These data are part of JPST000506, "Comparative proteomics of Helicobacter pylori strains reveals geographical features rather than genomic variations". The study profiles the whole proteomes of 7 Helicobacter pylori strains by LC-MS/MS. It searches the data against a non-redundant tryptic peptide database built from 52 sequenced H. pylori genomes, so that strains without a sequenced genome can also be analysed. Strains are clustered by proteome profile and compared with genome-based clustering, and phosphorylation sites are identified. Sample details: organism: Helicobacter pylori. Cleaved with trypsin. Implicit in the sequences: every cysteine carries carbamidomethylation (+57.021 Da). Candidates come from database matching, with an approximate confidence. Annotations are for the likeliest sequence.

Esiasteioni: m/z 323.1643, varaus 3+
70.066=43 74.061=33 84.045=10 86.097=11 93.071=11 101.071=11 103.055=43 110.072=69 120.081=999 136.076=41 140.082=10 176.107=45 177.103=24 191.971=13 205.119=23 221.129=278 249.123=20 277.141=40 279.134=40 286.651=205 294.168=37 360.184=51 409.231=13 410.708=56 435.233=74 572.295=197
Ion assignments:
y2 +PY: 279.13
y3 +R: 435.23
y4 +H: 572.30
y4²⁺: 286.65
y5²⁺ +F: 360.18
y6²⁺ +T: 410.71
b2 +FT: 249.12
a2: 221.13
int. HR: 294.17
imm. P: 70.07
imm. T: 74.06
imm. H: 110.07
imm. F: 120.08
imm. Y: 136.08
Proposed peptide: FTFHRPY (confident, 99%)
Modified residues: none; Chemical formula: C48H62N12O10; Calculated monoisotopic mass: 966.4712 Da; Error: -0.1 ppm; Peptide ends: one end was not made by the enzyme; Order not fixed by the main ion series: P6-Y7